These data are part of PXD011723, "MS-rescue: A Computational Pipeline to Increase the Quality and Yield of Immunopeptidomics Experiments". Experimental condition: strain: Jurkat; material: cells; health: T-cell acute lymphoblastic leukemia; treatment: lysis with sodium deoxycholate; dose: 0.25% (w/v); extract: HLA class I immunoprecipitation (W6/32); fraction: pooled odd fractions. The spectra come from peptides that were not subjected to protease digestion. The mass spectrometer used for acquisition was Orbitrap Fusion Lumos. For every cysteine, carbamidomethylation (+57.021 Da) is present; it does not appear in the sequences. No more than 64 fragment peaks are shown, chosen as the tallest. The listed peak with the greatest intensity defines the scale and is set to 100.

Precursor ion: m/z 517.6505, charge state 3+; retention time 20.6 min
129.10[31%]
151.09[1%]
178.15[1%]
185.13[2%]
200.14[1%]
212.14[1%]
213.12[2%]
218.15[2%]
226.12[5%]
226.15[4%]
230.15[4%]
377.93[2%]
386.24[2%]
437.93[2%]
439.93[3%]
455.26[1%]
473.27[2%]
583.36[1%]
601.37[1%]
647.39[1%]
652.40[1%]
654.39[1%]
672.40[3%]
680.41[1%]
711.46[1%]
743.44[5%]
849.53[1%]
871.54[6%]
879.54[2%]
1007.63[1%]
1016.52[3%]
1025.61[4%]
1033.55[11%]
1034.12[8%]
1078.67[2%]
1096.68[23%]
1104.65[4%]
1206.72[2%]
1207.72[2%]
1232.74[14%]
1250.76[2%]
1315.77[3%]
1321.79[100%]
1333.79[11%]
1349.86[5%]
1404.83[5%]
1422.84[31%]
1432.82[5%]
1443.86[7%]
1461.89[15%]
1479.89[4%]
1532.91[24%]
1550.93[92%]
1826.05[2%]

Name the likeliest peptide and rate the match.
1. KTPQPKKAAKSPAKA (prob. 0.99)

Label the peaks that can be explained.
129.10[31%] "unassigned"
151.09[1%] "unassigned"
178.15[1%] "unassigned"
185.13[2%] "unassigned"
200.14[1%] "y2-H2O"
212.14[1%] "b2-H2O"
213.12[2%] "b2-NH3"
218.15[2%] "y2"
226.12[5%] "internal PQ"
226.15[4%] "internal PK"
230.15[4%] "b2"
377.93[2%] "unassigned"
386.24[2%] "y4"
437.93[2%] "unassigned"
439.93[3%] "unassigned"
455.26[1%] "b4"
473.27[2%] "y5"
583.36[1%] "b11++"
601.37[1%] "y6"
647.39[1%] "unassigned"
652.40[1%] "y13-H2O++"
654.39[1%] "y7-H2O"
672.40[3%] "y7"
680.41[1%] "b6"
711.46[1%] "unassigned"
743.44[5%] "y8"
849.53[1%] "unassigned"
871.54[6%] "y9"
879.54[2%] "b8"
1007.63[1%] "unassigned"
1016.52[3%] "unassigned"
1025.61[4%] "unassigned"
1033.55[11%] "unassigned"
1034.12[8%] "unassigned"
1078.67[2%] "b10"
1096.68[23%] "y11"
1104.65[4%] "unassigned"
1206.72[2%] "unassigned"
1207.72[2%] "y12-NH3"
1232.74[14%] "unassigned"
1250.76[2%] "unassigned"
1315.77[3%] "b13-H2O"
1321.79[100%] "y13"
1333.79[11%] "b13"
1349.86[5%] "unassigned"
1404.83[5%] "y14-H2O"
1422.84[31%] "y14"
1432.82[5%] "unassigned"
1443.86[7%] "unassigned"
1461.89[15%] "b14"
1479.89[4%] "unassigned"
1532.91[24%] "unassigned"
1550.93[92%] "precursor"
1826.05[2%] "unassigned"

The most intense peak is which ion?
The peak at m/z 1321.79 is y13: the last 13 residues (PQPKKAAKSPAKA), charge 1+.

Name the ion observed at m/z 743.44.
m/z 743.44 = y8; the last 8 residues (AAKSPAKA), charge 1+.

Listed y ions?
y2, y4, y5, y6, y7, y8, y9, y11, y13 and y14.

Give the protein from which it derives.
Histone H1.3 (H1-3, P16402), residues 179 to 193.